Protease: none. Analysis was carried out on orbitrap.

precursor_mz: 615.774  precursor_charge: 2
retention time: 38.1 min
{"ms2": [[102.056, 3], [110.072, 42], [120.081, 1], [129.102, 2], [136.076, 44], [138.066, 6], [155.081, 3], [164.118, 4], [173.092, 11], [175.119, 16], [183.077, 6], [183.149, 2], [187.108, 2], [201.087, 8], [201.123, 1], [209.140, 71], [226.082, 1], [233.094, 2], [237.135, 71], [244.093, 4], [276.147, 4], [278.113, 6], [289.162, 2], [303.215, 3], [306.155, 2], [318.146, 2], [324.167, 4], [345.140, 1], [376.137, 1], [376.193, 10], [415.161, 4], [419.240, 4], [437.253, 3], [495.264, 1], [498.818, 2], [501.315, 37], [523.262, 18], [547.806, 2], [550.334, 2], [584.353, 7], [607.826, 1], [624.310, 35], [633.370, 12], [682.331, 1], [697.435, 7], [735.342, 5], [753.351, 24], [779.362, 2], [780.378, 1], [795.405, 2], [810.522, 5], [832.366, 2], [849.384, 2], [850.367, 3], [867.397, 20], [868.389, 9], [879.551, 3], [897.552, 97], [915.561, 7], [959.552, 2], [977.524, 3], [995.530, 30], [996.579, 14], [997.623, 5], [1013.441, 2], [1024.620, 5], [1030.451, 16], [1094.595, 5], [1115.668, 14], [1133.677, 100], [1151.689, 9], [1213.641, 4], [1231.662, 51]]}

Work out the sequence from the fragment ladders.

The precursor is at m/z 615.774, its charge is 2+, and its neutral mass is 1229.533 Da.

y series (read from the C-terminus; start 19.018, water plus a proton):
y1 175.119: +156.101 = R
y2 289.162: +114.043 = N
y3 376.193: +87.031 = S
y4 523.262: +147.069 = F
y5 624.310: +101.048 = T
y6 753.351: +129.041 = E
y7 867.397: +114.046 = N
y8 1030.451: +163.054 = Y
End of the y ladder to MH+: 200.09 = possibly A + E

The steps fix [200.09 Da]YNETFSNR, where a mass stands for residues that they leave open.

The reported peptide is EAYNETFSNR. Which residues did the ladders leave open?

EA weighs 200.080, for the gap of 200.09.
Total: 1229.531 Da calculated, 1229.533 Da from the precursor.

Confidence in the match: 0.99
Peaks accounted for:
  102.056 a1
  120.081 Imm-F
  136.076 Imm-Y
  173.092 a2
  175.119 y1
  183.077 b2-H2O
  201.087 b2
  289.162 y2
  345.140 int(NET)
  376.193 y3
  523.262 y4
  624.310 y5
  735.342 y6-H2O
  753.351 y6
  849.384 y7-H2O
  850.367 y7-NH3
  867.397 y7
  1013.441 y8-NH3
  1030.451 y8